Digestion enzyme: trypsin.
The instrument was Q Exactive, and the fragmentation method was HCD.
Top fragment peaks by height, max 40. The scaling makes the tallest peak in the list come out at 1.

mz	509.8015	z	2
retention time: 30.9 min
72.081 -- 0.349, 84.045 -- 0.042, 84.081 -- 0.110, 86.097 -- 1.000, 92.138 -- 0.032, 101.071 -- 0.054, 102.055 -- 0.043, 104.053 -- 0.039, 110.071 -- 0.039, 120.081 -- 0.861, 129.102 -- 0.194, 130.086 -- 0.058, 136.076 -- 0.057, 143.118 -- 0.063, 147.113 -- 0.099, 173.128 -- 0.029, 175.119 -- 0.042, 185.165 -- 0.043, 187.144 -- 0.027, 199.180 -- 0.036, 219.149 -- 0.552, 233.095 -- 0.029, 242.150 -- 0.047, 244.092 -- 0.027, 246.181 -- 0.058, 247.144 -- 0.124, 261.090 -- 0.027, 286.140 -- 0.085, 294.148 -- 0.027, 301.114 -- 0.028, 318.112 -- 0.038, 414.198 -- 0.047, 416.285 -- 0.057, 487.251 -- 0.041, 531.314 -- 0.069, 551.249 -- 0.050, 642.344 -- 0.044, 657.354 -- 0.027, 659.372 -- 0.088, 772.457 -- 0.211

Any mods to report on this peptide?
The answer is no.

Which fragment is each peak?
147.113,y1 +K
246.181,y2 +V
416.285,y4 +GL
531.314,y5 +D
659.372,y6 +Q
772.457,y7 +I
247.144,b2 +FV
129.102,y1-H2O
130.086,y1-NH3
642.344,y6-NH3
219.149,a2
242.150,int(IQ)
244.092,int(QD)
286.140,int(DGL)
301.114,int(QDG)
414.198,int(IQDG)
72.081,Imm-V
84.045,Imm-Q-NH3
84.081,Imm-K-NH3
86.097,Imm-L/I
101.071,Imm-Q
120.081,Imm-F

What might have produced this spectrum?
FVIQDGLVK
Reliability: near certain, 99%
Other possibilities: -

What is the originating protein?
S4 domain protein (ROSINTL182_07642, C7GCK4), residues 46 to 54; number of other genes with the same peptide: 1.

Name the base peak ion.
m/z 86.097 = Imm-L/I; the immonium ion of leucine or isoleucine.

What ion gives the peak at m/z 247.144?
The peak at m/z 247.144 belongs to b2, i.e. the first 2 residues (FV), charge 1+.

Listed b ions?
b2.